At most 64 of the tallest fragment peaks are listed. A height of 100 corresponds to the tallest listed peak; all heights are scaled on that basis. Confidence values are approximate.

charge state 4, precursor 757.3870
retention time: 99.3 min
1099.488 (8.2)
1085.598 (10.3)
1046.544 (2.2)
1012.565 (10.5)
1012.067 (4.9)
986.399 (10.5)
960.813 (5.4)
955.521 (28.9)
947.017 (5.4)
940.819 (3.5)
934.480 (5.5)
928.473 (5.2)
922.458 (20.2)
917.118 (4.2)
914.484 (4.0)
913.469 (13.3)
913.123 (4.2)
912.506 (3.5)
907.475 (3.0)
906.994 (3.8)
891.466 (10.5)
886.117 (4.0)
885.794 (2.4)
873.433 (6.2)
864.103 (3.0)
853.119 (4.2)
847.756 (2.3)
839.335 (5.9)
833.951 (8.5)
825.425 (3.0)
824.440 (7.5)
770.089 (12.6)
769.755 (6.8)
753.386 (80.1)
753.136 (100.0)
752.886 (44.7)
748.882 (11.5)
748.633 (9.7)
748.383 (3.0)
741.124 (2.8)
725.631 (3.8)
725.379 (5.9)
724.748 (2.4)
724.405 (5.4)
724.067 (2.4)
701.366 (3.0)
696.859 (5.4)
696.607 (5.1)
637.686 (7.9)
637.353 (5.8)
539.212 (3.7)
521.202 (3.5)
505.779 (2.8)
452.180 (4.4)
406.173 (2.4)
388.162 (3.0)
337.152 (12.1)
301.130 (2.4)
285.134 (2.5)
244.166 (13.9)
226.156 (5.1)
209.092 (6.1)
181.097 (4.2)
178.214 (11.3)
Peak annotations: 244.17 is y2; 906.99 is y14^2; 955.52 is y15^2; 637.35 is y15^3; 1012.07 is y16^2; 1085.60 is y17^2; 724.07 is y17^3; 769.76 is y18^3; 853.12 is y20^3; 891.47 is y21^3; 928.47 is b22^3; 960.81 is b23^3; 226.16 is y2-18; 947.02 is y15-17^2; 209.09 is b2-18; 337.15 is b3-18; 452.18 is b4-18; 539.21 is b5-18; 839.34 is b7-18; 986.40 is b8-18; 1099.49 is b9-18; 752.89 is prec-18^4; 753.14 is prec-17^4; 285.13 is internal-HF; 301.13 is internal-YH; 388.16 is internal-SYH; 637.69 is y15^3+i; 724.41 is y17^3+i; 753.39 is prec-17^4+i; 770.09 is y18^3+i; 1012.57 is y16^2+i
Candidate: EPQDSYHFLPFSLPHRRPHFFFPK
ID confidence: strong
Precursor mass error: +1.6 ppm | Matched intensity: 71% | Cleavages seen: 9 of 23 | Protein: Clusterin (CLU, A0A5F7ZJ02) | Organism: Macaca mulatta | Neutral mass: 3025.519 Da

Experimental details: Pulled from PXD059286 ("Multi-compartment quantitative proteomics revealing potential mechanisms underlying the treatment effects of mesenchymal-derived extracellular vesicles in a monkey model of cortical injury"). The sample was taken from Macaca mulatta. Sample details: material: depleted plasma; health: cortical injury of primary motor cortex; time: 14 days after injury (before second infusion). Proteins were cut into peptides with trypsin. These are HCD spectra acquired on Orbitrap Fusion Lumos.